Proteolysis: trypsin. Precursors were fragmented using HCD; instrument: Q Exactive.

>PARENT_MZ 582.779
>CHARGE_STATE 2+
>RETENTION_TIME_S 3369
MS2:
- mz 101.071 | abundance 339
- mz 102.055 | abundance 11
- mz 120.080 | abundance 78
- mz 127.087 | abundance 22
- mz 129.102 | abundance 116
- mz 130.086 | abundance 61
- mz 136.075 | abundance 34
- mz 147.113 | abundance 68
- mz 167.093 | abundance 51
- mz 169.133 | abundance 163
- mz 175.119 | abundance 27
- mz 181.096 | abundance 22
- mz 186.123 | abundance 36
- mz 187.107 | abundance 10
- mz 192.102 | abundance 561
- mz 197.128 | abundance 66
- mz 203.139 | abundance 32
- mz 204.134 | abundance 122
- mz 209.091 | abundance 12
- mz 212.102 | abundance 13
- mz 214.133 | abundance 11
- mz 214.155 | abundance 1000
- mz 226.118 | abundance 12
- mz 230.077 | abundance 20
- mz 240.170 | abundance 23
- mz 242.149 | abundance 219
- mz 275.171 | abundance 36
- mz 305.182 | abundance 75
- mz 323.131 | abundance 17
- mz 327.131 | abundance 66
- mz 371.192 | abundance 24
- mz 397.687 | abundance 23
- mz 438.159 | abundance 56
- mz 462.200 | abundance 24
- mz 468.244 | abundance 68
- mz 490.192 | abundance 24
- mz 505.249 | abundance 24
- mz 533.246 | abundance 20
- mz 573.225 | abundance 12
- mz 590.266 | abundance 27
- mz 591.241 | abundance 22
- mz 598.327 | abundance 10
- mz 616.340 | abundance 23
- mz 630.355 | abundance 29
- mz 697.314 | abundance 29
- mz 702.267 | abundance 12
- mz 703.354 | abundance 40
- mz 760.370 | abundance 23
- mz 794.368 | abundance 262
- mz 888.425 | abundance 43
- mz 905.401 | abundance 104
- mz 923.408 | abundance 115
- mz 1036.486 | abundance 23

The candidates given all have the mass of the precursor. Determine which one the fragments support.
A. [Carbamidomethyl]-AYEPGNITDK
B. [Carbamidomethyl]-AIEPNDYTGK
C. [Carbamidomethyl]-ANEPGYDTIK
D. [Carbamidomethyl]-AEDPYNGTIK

B
b and y ions matched: 2 for A, 11 for B, 2 for C and 2 for D.

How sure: high, 85%
Identified fragments: 147.113 y1, 204.134 y2, 305.182 y3, 794.368 y7, 397.687 y7 2+, 923.408 y8, 1036.486 y9, 242.149 b2, 371.192 b3, 468.244 b4, 697.314 b6, 129.102 y1-H2O, 130.086 y1-NH3, 186.123 y2-H2O, 187.107 y2-NH3, 905.401 y8-H2O, 101.071 a1, 214.155 a2, 212.102 int(PN), 230.077 int(ND), 327.131 int(PND), 490.192 int(PNDY), 591.241 int(PNDYT), 102.055 Imm-E, 136.075 Imm-Y